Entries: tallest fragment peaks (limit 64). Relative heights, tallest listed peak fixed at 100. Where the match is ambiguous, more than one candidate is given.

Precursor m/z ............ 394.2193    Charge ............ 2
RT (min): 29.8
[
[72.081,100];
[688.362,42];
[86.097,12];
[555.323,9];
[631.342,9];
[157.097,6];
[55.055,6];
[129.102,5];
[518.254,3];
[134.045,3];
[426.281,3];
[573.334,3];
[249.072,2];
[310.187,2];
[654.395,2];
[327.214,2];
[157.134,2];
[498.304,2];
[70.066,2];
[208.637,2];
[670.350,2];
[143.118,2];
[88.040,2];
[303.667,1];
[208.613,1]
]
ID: VGLRIDD (strong, 95%)
PTMs: none
Molecular formula: C33H58N10O12
Monoisotopic mass: 786.4236 Da
Precursor mass error: +0.6 ppm
Bonds covered: 6 of 6
Ions assigned: imm. V at 72.081, imm. L/I at 86.097, imm. D at 88.040, a2 at 129.102, y1 at 134.045, b2 at 157.097, y2 at 249.072, GLR internal at 327.214, b4 at 426.281, LRID internal at 498.304, y4 at 518.254, y5 at 631.342, b6 at 654.395, y6-H2O at 670.350, y6 at 688.362

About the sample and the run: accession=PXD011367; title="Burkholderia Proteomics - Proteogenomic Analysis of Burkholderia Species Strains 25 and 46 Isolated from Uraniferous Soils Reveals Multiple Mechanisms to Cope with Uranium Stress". Source species: Burkholderia sp. H5.7(2011). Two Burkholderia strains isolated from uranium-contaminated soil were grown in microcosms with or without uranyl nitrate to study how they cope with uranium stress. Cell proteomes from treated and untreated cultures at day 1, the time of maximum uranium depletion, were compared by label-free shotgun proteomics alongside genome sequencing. Sample conditions: strain: SRS-46; genome: SAMN08567954; material: cells; treatment: untreated (no uranium); dose: 0 µM uranium; time: 1 day; medium: 4 M medium with 0.04% yeast extract. enzyme=trypsin. MS instrument: Q Exactive.